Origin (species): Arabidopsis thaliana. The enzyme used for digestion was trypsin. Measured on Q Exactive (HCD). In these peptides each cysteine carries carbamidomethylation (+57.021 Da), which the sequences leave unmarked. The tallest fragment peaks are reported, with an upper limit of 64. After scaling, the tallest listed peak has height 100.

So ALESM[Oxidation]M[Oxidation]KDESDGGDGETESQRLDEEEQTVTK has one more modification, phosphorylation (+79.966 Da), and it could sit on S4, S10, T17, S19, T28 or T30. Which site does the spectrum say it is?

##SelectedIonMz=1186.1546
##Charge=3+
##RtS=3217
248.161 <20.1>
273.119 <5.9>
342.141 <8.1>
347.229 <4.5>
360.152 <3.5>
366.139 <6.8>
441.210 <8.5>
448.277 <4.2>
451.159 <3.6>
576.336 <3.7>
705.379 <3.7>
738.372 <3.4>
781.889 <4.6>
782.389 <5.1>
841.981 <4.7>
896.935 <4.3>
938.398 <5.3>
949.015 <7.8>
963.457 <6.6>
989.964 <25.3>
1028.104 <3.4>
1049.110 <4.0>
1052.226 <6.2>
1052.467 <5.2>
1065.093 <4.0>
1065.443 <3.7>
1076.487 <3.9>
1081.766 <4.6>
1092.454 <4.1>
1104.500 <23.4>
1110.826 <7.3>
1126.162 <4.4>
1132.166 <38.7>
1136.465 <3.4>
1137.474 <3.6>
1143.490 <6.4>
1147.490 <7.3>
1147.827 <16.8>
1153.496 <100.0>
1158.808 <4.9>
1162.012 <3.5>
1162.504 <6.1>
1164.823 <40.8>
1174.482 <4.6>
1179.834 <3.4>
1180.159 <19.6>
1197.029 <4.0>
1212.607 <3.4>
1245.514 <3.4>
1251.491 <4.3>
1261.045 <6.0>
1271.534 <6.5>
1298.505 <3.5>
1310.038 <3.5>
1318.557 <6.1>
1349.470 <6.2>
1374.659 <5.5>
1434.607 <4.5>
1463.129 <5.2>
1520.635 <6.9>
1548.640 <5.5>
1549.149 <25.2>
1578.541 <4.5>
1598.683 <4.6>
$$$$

The site that agrees with b8 at 938.398, y22++ at 1245.514 and y23++ at 1310.038 is S10 and not S4. The evidence from y17++ at 989.964, y20++ at 1104.500 and b11 at 1349.470 fits S10 and not T17. With the modification on S10 there is a fit to y17++ at 989.964, y20++ at 1104.500 and b11 at 1349.470; with it on S19 there is not. The modification is placed on S10, which gives ALESM[Oxidation]M[Oxidation]KDES[Phospho]DGGDGETESQRLDEEEQTVTK.

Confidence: 99%
Fragment ions: {"1153.496": "prec-H3PO4+++", "1164.823": "prec-CH4SO+++", "989.964": "y17++", "1104.500": "y20++", "248.161": "y2", "1180.159": "prec-H2O+++", "963.457": "y8", "1349.470": "b11", "1162.504": "y21++ 13C", "1318.557": "y24-H3PO4++", "1261.045": "y23-H3PO4++", "938.398": "b8", "782.389": "y13++ 13C", "1081.766": "y28+++", "781.889": "y13++", "347.229": "y3", "1578.541": "b14", "1251.491": "b11-H3PO4", "896.935": "y15++", "448.277": "y4", "705.379": "y6", "576.336": "y5", "1137.474": "b10-H3PO4 13C", "1162.012": "y21++", "1310.038": "y23++", "738.372": "y12++", "1136.465": "b10-H3PO4", "1245.514": "y22++"}